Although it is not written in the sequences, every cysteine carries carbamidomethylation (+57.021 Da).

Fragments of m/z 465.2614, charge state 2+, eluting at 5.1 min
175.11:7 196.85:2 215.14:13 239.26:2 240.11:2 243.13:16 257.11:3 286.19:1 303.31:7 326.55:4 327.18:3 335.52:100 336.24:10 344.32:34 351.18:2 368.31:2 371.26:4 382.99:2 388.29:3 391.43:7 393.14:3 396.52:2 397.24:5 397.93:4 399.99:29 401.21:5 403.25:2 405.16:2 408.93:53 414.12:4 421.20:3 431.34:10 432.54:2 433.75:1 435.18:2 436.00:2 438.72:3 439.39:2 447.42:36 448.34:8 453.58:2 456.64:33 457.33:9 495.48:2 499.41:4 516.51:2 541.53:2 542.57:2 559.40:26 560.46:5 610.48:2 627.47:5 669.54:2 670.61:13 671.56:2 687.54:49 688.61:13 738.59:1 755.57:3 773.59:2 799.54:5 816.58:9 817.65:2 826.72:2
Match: IEQQQKR (secure, 99%)
Molecular formula: C38H68N14O13 | Mass error: -0.8 ppm | Cleavages seen: 6 of 6 | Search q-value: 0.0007 | Protein match: 5-methyltetrahydropteroyltriglutamate--homocysteine methyltransferase (metE, A6QE38) | Protein positions: 403-409 | Species: Staphylococcus aureus
Ion assignments: 175.11 [y1], 215.14 [a2], 243.13 [b2], 303.31 [y2], 344.32 [y5²⁺], 371.26 [b3], 399.99 [y6-H2O²⁺], 408.93 [y6²⁺], 431.34 [y3], 456.64 [prec-H2O²⁺], 499.41 [b4], 559.40 [y4], 560.46 [y4 isotope], 627.47 [b5], 687.54 [y5], 688.61 [y5 isotope], 755.57 [b6], 799.54 [y6-NH3], 816.58 [y6], 817.65 [y6 isotope]

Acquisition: The sample analysed here came from Staphylococcus aureus subsp. aureus str. Newman. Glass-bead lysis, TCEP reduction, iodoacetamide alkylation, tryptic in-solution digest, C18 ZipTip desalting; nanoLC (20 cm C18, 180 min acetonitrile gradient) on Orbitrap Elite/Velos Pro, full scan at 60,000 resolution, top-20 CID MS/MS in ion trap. Peptides were produced with trypsin as the protease. The fragments were produced by CID. Fragments were measured at unit resolution, so match them within 0.5 m/z.